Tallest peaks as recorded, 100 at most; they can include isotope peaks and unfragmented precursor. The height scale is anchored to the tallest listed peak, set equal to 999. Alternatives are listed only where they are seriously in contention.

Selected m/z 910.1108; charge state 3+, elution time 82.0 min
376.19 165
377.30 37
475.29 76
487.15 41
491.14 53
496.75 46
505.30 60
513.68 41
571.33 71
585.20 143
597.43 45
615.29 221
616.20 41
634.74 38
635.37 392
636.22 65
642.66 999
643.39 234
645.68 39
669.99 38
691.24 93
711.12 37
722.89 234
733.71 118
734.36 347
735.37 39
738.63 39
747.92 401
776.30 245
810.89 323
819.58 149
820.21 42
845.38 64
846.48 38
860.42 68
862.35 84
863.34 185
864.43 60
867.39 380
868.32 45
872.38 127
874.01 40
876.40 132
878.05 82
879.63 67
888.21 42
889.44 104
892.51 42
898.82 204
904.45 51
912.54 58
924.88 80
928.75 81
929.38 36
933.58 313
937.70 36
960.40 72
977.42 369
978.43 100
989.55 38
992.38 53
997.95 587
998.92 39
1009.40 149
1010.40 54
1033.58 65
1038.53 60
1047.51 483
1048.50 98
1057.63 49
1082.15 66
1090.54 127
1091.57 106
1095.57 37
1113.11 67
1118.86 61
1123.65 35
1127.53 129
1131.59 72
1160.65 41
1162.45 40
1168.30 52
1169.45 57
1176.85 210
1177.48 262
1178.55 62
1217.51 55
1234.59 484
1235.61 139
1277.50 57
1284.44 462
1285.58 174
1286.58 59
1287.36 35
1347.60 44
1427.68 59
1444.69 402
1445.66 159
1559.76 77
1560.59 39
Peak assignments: 376.19 -> y1, 377.30 -> y1 iso1, 475.29 -> y2, 487.15 -> b2, 585.20 -> b7^2, 615.29 -> b3, 616.20 -> b3 iso1, 635.37 -> y3, 636.22 -> y3 iso1, 642.66 -> b8^2, 691.24 -> b9^2, 722.89 -> y11^2, 734.36 -> y4, 735.37 -> y4 iso1, 747.92 -> b10^2, 776.30 -> b11^2, 810.89 -> b12-H2O^2, 819.58 -> b12^2, 845.38 -> y5-H2O, 846.48 -> y5-H2O iso1, 860.42 -> y13^2, 863.34 -> y5, 864.43 -> y5 iso1, 867.39 -> b13-H2O^2, 872.38 -> b5, 876.40 -> b13^2, 924.88 -> b14-NH3^2 or b14-H2O^2, 928.75 -> y14^2, 933.58 -> b14^2, 960.40 -> y6-NH3, 977.42 -> y6, 978.43 -> y6 iso1, 992.38 -> b6-NH3, 997.95 -> b15^2, 1009.40 -> b6, 1010.40 -> b6 iso1, 1047.51 -> b16^2, 1057.63 -> y16^2, 1090.54 -> y7, 1091.57 -> y7 iso1, 1127.53 -> b17^2, 1169.45 -> b7, 1176.85 -> b18^2, 1234.59 -> y9, 1235.61 -> y9 iso1, 1284.44 -> b8, 1285.58 -> b8 iso1, 1347.60 -> y10, 1427.68 -> y11-NH3, 1444.69 -> y11, 1445.66 -> y11 iso1, 1559.76 -> y12, 1560.59 -> y12 iso1
First choice: [+229.1629]-PC[+57.0215]QPC[+57.0215]HC[+57.0215]DPIGSLNEVC[+57.0215]VK[+229.1629]
Estimated probability: 0.99
Also possible: none
Mods: a TMT 6/10/11-plex tag on the N-terminus, carbamidomethylation on C2, carbamidomethylation on C5, carbamidomethylation on C7, carbamidomethylation on C17 and a TMT 6/10/11-plex tag on K19
Chemical formula: C108[13C]8H188N30[15N]2O35S4
Share of listed intensity explained: 77%
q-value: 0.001
From protein: Laminin subunit alpha-2 (LAMA2, P24043)
Taxon: Homo sapiens
Neutral mass: 2727.311 Da
Order not shown by the fragments: P1-C2, P4-C5

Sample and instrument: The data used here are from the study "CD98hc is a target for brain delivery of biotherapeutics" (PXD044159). The sample was obtained from Homo sapiens. Cleavage enzyme: trypsin. Note that the data were acquired on Orbitrap Fusion with CID fragmentation. Fragment m/z values are accurate only to about 0.5.